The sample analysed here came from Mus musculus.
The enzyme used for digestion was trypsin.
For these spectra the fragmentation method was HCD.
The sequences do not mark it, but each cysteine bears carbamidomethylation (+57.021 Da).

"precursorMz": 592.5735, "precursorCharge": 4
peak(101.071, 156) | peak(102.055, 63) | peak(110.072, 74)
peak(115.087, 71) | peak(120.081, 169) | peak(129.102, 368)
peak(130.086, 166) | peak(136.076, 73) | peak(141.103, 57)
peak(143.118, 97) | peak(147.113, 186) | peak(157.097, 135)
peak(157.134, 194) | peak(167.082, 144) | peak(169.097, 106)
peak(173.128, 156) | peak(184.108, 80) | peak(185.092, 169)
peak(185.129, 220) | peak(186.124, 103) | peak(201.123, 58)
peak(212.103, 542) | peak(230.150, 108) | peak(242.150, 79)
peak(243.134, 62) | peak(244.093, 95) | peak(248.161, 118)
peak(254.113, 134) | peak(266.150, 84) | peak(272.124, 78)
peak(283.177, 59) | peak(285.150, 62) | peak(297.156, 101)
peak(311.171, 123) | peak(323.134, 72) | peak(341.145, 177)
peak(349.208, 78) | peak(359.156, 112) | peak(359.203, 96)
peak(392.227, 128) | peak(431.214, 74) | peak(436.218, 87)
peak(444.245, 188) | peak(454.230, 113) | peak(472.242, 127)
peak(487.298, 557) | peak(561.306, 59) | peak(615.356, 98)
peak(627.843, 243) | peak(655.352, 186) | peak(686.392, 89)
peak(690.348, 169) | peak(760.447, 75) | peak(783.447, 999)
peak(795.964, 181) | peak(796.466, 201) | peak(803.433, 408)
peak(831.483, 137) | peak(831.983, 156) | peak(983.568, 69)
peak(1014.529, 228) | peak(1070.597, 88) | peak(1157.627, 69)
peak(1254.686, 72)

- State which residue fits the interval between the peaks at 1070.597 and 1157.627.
  It works out to 87.030, which fits serine (S) (residue mass 87.032).

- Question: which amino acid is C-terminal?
  Lysine, written K.

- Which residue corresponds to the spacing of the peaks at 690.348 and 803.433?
  Observed 113.085, residue mass 113.084, matched to leucine or isoleucine (L/I).

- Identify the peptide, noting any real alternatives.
  KMTSLELPNVPSSSLPAQPSRK [99%]

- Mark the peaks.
  Imm-Q = 101.071, Imm-E = 102.055, y_1-H2O = 129.102, y_1-NH3 = 130.086, y_1 = 147.113, internal-PSS-H2O = 254.113, internal-PSS = 272.124, internal-PAQ = 297.156, internal-PNV = 311.171, internal-PSSS = 359.156, y_7^2 = 392.227, internal-TSLE = 431.214, internal-ELPN = 454.230, internal-PSSSL = 472.242, y_4 = 487.298, b_5 = 561.306, y_5 = 615.356, y_12^2 = 627.843, y_6 = 686.392, b_6 = 690.348, y_7 = 783.447, b_7 = 803.433, y_9 = 983.568, b_9 = 1014.529, y_10 = 1070.597, y_11 = 1157.627, y_12 = 1254.686

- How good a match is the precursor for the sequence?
  Error +0.9 ppm vs. calculated m/z 592.5730.

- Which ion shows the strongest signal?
  The ion at m/z 783.447 is y_7, corresponding to the last 7 residues (PAQPSRK), charge 1+.

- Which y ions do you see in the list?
  y1, y4, y5, y6, y7, y9, y10, y11 and y12.

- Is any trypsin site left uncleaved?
  2, on the C-terminal side of K1 and R21.